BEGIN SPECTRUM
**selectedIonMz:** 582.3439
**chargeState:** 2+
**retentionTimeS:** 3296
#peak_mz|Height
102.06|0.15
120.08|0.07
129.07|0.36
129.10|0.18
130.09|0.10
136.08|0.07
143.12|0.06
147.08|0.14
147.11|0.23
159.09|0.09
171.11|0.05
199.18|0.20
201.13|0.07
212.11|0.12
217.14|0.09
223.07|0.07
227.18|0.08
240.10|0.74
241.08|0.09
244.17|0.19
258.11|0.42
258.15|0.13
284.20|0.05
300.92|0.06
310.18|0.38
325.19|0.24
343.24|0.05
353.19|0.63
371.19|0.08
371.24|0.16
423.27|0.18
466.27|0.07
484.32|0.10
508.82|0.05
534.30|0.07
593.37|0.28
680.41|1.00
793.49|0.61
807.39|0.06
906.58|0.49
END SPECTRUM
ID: EQLLSGLLYK
Estimated confidence: 99%
PTMs: none | Monoisotopic mass: 1162.6598 Da | Error: +11.6 ppm | Intensity explained: 75% | Cleavages seen: 7 of 9 | Observed mass: 1162.673 Da | Residues the ladder does not order: E1-Q2, G6-L7
Annotated peaks: 147.11 -> y1 +K; 310.18 -> y2 +Y; 423.27 -> y3 +L; 593.37 -> y5 +GL; 680.41 -> y6 +S; 793.49 -> y7 +L; 906.58 -> y8 +L; 258.11 -> b2 +EQ; 371.19 -> b3 +L; 129.10 -> y1-H2O; 130.09 -> y1-NH3; 508.82 -> y9-H2O 2+; 240.10 -> b2-H2O; 353.19 -> b3-H2O; 102.06 -> a1; 143.12 -> int(GL-CO); 171.11 -> int(GL); 199.18 -> int(LL-CO); 201.13 -> int(LS); 227.18 -> int(LL); 258.15 -> int(LSG); 284.20 -> int(GLL); 136.08 -> imm. Y

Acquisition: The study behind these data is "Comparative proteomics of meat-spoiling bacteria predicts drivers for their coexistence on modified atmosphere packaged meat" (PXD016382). For digestion, trypsin was used. Run on Q Exactive HF-X, fragmented with HCD.